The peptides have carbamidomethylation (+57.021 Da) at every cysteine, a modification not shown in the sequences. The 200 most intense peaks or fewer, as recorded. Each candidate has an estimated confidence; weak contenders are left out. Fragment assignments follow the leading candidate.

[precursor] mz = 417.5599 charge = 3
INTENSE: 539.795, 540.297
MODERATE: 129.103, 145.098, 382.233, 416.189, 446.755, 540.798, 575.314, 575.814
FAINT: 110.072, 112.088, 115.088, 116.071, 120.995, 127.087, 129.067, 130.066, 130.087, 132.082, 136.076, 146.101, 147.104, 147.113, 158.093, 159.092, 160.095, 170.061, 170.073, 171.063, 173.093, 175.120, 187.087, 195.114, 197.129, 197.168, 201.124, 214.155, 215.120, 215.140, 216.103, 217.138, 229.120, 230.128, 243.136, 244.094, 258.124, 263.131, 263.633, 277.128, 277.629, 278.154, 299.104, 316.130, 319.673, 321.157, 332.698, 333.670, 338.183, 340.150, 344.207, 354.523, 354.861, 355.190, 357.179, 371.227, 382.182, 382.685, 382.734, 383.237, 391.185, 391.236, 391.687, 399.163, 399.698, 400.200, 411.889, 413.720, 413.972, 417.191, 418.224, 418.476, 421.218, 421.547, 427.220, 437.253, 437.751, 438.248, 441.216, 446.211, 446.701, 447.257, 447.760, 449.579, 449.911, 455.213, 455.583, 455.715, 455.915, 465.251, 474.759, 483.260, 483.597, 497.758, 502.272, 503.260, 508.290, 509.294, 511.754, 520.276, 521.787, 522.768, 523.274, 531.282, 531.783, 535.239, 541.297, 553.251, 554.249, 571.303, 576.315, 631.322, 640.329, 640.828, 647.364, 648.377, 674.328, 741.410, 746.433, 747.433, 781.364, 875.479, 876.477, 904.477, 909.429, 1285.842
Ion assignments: 175.12 = y1 +R | 338.18 = y2 +Y | 437.25 = y3 +V | 508.29 = y4 +A | 332.70 = y5++ +R | 382.23 = y6++ +V | 446.76 = y7++ +E | 539.80 = y8++ +W | 575.31 = y9++ +A | 173.09 = b2 +TA | 158.09 = y1-NH3 | 321.16 = y2-NH3 | 647.36 = y5-NH3 | 746.43 = y6-NH3 | 875.48 = y7-NH3 | 437.75 = y7-H2O++ | 531.28 = y8-NH3++ | 145.10 = a2 | 411.89 = prec-NH3+++ | 201.12 = EV-CO internal | 229.12 = EV internal | 230.13 = AW-CO internal | 258.12 = AW internal | 316.13 = WE internal | 571.30 = WEVR internal | 112.09 = imm R-NH3 | 136.08 = imm Y | 159.09 = imm W | 146.10 = a2 M+1 | 147.10 = a2 M+2 | 160.10 = imm W M+1 | 382.73 = y6++ M+1 | 383.24 = y6++ M+2 | 447.26 = y7++ M+1 | 447.76 = y7++ M+2 | 509.29 = y4 M+1 | 531.78 = y8-NH3++ M+1 | 540.30 = y8++ M+1 | 540.80 = y8++ M+2 | 541.30 = y8++ M+3 | 575.81 = y9++ M+1 | 576.32 = y9++ M+2 | 747.43 = y6-NH3 M+1 | 876.48 = y7-NH3 M+1
Best hit: TAWEVRAVYR
Estimated confidence: 0.99
Chemical formula: C57H87N17O15
Calculated monoisotopic mass: 1249.6568 Da
Intensity explained: 63%
Cleavages seen: 9 of 9
Protein match: Mitogen-activated protein kinase 12 (MAPK12, P53778)
Protein positions: 19-28
Organism: Homo sapiens
Measured neutral mass: 1249.658 Da
Order not shown by the fragments: none

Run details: Taxon: Homo sapiens. The sample was digested using trypsin. For these spectra the fragmentation method was HCD.